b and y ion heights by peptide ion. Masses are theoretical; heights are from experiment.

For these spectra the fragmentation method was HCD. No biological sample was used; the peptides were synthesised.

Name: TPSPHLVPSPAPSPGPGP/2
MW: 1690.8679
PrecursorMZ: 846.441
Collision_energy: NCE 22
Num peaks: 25
199.108 1 b2
270.145 23 y3
327.166 2 y4
424.219 100 y5
511.251 2 y6
608.304 27 y7
633.336 7 b6
634.835 2 b13++
683.362 2 b14++
703.875 3 y15++
711.872 3 b15++
732.404 36 b7
747.391 6 y16++
760.399 4 b16++
776.394 8 y9
788.910 22 b17++
829.457 1 b8
863.426 2 y10
916.489 6 b9
960.479 30 y11
1059.547 4 y12
1084.579 28 b11
1181.631 1 b12
1268.663 50 b13
1422.738 11 b15

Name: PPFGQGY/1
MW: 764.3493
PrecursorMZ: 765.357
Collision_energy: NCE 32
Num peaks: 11
182.081 7 y1
195.113 13 b2
239.103 3 y2
342.181 39 b3
367.161 8 y3
399.203 37 b4
424.183 10 y4
527.261 36 b5
571.251 8 y5
584.283 11 b6
668.304 100 y6

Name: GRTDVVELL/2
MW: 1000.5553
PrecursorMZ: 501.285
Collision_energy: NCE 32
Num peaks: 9
132.102 16 y1
245.186 14 y2
314.674 2 b6++
379.196 2 b7++
430.204 11 b4
529.273 24 b5
628.341 26 b6
757.384 100 b7
870.468 16 b8

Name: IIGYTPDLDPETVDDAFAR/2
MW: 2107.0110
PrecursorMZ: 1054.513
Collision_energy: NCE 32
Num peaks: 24
175.119 4 y1
227.175 18 b2
246.156 3 y2
284.197 20 b3
393.224 2 y3
447.260 4 b4
464.262 22 y4
548.308 6 b5
560.767 4 y10++
579.289 17 y5
694.315 8 y6
760.388 1 b7
780.862 10 y14++
793.384 5 y7
831.386 4 y15++
894.432 8 y8
1023.474 2 y9
1120.527 100 y10
1235.554 15 y11
1348.638 9 y12
1463.665 4 y13
1560.718 45 y14
1661.765 7 y15
1881.850 2 y17